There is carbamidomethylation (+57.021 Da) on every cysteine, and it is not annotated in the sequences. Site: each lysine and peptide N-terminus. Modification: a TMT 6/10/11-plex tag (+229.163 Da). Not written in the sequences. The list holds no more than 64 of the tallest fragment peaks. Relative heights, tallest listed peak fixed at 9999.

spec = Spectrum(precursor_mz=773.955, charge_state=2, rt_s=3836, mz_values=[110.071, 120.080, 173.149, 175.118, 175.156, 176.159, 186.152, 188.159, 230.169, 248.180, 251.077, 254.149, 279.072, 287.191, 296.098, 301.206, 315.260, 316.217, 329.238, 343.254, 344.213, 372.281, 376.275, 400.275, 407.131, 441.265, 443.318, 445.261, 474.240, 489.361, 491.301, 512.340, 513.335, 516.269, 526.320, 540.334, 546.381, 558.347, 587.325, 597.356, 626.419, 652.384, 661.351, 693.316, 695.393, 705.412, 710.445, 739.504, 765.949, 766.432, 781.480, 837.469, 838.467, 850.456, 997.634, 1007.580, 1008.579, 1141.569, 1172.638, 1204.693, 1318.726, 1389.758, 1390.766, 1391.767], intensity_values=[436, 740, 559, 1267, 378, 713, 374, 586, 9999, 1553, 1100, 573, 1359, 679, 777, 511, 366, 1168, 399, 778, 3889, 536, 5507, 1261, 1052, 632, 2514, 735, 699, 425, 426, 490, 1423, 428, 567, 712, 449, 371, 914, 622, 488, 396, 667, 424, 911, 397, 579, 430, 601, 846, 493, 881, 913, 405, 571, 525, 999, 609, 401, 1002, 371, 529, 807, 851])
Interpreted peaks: 376.28 [y1]; 491.30 [y2]; 695.39 [y4]; 766.43 [y5]; 837.47 [y6]; 1007.58 [y8]; 344.21 [b1]; 441.27 [b2]; 540.33 [b3]; 597.36 [b4]; 710.45 [b5]; 781.48 [b6]; 316.22 [a1]; 512.34 [a3]; 254.15 [int(PVG)]; 120.08 [immonium F]; 230.17 [tag ion]; 838.47 [y6 M+1]
Sequence: NPVGIAAGFDK, 0.99
Formula: C65[13C]8H117N15[15N]2O19
Theoretical neutral mass: 1545.8921 Da
Intensity explained: 47%
Observed mass: 1545.895 Da

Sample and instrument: The study covers Homo sapiens and Mus musculus. Sample details: method: TMT isobaric labelling, high pH reversed-phase fractionation, nanoLC-MS/MS DDA; fraction: fraction 3. Proteins were subjected to digestion with trypsin. Dissociation method: HCD.